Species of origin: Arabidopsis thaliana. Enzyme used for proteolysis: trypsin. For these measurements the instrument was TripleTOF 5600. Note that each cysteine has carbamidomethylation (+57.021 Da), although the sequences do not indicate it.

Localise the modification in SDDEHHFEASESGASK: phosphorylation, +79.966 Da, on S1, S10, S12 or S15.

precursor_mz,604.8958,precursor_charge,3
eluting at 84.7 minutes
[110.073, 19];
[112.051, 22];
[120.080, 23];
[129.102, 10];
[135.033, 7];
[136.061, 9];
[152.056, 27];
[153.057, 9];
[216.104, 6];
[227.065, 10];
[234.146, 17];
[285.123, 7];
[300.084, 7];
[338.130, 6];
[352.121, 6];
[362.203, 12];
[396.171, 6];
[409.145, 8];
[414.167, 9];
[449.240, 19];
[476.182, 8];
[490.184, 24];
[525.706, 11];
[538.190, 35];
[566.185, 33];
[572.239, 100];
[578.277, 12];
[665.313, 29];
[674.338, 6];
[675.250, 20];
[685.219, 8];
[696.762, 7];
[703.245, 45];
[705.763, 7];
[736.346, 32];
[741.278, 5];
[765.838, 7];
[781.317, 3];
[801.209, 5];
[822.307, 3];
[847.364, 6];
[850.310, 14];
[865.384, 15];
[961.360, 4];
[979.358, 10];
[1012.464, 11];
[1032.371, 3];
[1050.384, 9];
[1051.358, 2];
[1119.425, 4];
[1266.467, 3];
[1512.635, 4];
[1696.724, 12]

S1 is the site: S[+79.9663]DDEHHFEASESGASK. S1, not S10, is consistent with y7 at 665.313, y8 at 736.346 and y9 at 865.384. y5 at 449.240, y7 at 665.313 and y8 at 736.346 can be explained by S1 but not by S12. The modification must be on S1, not on S15, to fit y5 at 449.240, y7 at 665.313 and y8 at 736.346.

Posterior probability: 99%
Peak labels: prec-H3PO4+++ = 572.239 | b6-H3PO4 = 703.245 | b5-H3PO4 = 566.185 | y8 = 736.346 | y7 = 665.313 | b8-H3PO4++ = 490.184 | imm. F = 120.080 | y5 = 449.240 | imm. H = 110.073 | y2 = 234.146 | y9 = 865.384 | b7-H3PO4 = 850.310 | y4 = 362.203 | y6 = 578.277 | b9-H3PO4++ = 525.706 | y10 = 1012.464 | b8-H3PO4 = 979.358 | y1-H2O = 129.102 | b9-H3PO4 = 1050.384 | b3-H3PO4 = 300.084 | b13-H3PO4++ = 705.763 | y14++ = 765.838 | b6-H3PO4++ = 352.121 | y9-H2O = 847.364 | b14-H3PO4++ = 741.278 | b6 = 801.209 | y14-H2O = 1512.635 | b11-H3PO4 = 1266.467